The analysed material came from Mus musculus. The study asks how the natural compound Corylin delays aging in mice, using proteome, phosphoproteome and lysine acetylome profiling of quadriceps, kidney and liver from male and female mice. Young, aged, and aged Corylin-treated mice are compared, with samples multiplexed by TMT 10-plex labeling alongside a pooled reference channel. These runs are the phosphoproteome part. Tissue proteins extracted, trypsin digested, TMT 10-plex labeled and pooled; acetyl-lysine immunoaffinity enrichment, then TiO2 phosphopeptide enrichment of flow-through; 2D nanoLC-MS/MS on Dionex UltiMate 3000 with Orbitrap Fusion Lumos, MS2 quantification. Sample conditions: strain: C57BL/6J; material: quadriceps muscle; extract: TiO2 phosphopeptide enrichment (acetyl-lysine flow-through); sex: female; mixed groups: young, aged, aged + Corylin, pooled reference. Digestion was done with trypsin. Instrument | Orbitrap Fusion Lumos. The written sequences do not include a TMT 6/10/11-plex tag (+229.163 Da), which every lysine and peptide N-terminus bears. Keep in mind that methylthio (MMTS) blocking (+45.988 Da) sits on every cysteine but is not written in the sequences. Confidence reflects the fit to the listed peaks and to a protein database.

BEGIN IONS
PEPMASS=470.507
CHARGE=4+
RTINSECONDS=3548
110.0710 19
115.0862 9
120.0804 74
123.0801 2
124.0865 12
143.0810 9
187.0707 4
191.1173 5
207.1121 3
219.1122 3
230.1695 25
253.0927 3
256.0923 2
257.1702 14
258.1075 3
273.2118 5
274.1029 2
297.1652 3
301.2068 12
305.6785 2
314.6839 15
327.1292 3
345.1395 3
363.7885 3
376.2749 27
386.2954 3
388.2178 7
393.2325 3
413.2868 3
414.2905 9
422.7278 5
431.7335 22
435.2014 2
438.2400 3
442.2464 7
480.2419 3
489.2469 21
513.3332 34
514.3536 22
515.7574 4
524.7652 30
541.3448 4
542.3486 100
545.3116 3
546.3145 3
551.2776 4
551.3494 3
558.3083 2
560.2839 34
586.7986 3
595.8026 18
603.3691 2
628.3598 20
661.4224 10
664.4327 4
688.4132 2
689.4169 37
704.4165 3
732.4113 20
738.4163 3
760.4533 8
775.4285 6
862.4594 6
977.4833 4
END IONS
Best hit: AIGAFAAADSFDHK
Confidence: confident
Other possibilities: none
Mods: only the fixed ones
Formula: C80[13C]8H133N19[15N]2O24
Monoisotopic mass: 1878.0041 Da
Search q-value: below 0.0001
Protein match: Parvalbumin alpha (Pvalb, P32848)
Location: 15-28
Taxon: Mus musculus
Labelled peaks:
mz,ion
110.07,imm H
115.09,internal-AA-CO
120.08,imm F
143.08,internal-AA
187.07,internal-AD
191.12,internal-AF-CO
219.11,internal-AF
230.17,intact tag
253.09,internal-DH
256.09,internal-ADS-H2O
257.17,y2^2
258.11,internal-AAD
273.21,a1
274.10,internal-ADS
301.21,b1
305.68,y3-H2O^2
314.68,y3^2
345.14,internal-AADS
376.27,y1
386.30,a2
388.22,y4^2
414.29,b2
422.73,y5-H2O^2
431.73,y5^2
480.24,y6-H2O^2
489.25,y6^2
513.33,y2
514.35,a4
515.76,y7-H2O^2
524.77,y7^2
542.35,b4
551.28,y8-H2O^2
560.28,y8^2
586.80,y9-H2O^2
595.80,y9^2
628.36,y3
661.42,a5
689.42,b5
760.45,b6
775.43,y4
862.46,y5
977.48,y6